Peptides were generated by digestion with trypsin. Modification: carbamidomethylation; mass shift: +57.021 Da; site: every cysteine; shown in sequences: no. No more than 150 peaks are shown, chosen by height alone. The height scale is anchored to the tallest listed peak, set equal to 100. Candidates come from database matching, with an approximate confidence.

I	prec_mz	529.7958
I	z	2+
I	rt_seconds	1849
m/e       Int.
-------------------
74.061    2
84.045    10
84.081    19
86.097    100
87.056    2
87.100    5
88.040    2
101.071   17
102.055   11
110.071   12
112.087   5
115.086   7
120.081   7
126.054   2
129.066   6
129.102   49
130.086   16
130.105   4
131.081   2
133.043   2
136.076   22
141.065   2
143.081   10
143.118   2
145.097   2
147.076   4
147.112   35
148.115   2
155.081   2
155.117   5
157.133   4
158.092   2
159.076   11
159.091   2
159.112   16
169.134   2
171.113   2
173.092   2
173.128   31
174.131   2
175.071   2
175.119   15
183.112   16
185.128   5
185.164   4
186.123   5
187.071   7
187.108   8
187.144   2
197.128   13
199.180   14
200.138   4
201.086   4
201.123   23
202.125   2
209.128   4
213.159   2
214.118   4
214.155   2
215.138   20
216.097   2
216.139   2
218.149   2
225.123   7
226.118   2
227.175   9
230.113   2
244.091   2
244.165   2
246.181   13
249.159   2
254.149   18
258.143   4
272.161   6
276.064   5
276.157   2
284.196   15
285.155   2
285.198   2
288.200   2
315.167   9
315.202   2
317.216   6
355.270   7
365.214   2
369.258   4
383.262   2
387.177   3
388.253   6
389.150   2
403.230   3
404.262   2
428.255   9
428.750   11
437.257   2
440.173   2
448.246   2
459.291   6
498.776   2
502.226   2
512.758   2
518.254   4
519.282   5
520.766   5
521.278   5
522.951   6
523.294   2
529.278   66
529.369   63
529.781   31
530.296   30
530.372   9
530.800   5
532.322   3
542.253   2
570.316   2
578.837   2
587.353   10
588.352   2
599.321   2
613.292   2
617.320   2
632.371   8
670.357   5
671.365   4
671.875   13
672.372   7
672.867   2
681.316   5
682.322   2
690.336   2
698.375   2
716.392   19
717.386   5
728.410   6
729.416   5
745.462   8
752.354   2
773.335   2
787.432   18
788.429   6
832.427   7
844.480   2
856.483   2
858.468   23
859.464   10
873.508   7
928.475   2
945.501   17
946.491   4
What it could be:
1. LSAAEQAAAVK, 0.99
Chemical formula: C45H79N13O16
Monoisotopic mass: 1057.5768 Da
Backbone bonds with an ion: 10 of 10
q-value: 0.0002
Neutral mass: 1057.577 Da
Order taken from the database: none
Peak assignments:
84.045  immonium E-H2O
84.081  immonium K-NH3
86.097  immonium L/I
87.100  immonium L/I iso1
101.071  immonium Q
102.055  immonium E
115.086  int. AA-CO
129.102  y1-H2O
130.086  y1-NH3
130.105  y1-H2O iso1
131.081  int. SA-CO
141.065  int. SA-H2O
143.081  int. AA
143.118  int. AV-CO
147.112  y1
148.115  y1 iso1
159.076  int. SA
171.113  int. AV
173.092  int. AE-CO
173.128  a2
174.131  a2 iso1
183.112  b2-H2O
201.086  int. AE
201.123  b2
202.125  b2 iso1
214.118  int. AAA
230.113  int. SAA
244.165  a3
246.181  y2
254.149  b3-H2O
272.161  b3
317.216  y3
388.253  y4
459.291  y5
521.278  p-NH3 2+
570.316  y6-NH3
587.353  y6
588.352  y6 iso1
698.375  y7-H2O
716.392  y7
787.432  y8
788.429  y8 iso1
858.468  y9
859.464  y9 iso1
928.475  y10-NH3
945.501  y10